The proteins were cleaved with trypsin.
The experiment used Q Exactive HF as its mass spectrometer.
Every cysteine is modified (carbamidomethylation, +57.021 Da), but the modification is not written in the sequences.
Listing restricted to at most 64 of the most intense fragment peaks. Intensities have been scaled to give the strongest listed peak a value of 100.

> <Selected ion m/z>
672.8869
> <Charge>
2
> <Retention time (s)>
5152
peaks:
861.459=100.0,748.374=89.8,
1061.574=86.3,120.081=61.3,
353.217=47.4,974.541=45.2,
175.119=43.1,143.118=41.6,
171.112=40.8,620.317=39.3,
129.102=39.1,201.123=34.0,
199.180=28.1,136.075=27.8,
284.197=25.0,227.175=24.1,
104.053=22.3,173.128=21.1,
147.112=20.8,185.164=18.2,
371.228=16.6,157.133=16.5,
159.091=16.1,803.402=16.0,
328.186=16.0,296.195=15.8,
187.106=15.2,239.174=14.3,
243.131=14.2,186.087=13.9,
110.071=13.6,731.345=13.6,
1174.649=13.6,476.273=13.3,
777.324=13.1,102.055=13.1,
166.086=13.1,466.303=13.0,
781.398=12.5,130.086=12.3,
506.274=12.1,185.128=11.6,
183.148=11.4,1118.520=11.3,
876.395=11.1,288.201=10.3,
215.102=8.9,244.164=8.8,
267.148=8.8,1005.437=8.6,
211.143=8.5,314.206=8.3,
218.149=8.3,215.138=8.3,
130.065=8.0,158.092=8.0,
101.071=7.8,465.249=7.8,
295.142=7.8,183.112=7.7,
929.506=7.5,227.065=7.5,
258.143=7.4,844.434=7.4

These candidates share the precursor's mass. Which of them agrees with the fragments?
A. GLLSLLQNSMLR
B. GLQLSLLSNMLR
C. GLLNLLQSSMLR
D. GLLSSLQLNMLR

Option A, GLLSLLQNSMLR. b and y ions matched to peaks: 12 for A, 5 for B, 7 for C and 8 for D.

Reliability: very strong
Annotation:
immonium Q 101.071
immonium M 104.053
a2 143.118
y1-NH3 158.092
b2 171.112
int(LS-CO) 173.128
y1 175.119
int(LS-H2O) 183.112
int(LL-CO) 199.180
int(LS) 201.123
int(LL) 227.175
b3 284.197
y2 288.201
int(LLS-H2O) 296.195
int(LLS) 314.206
b4-H2O 353.217
b4 371.228
b5-H2O 466.303
y4 506.274
y5 620.317
y6-NH3 731.345
y6 748.374
y7-NH3 844.434
y7 861.459
y8 974.541
y9 1061.574
y10 1174.649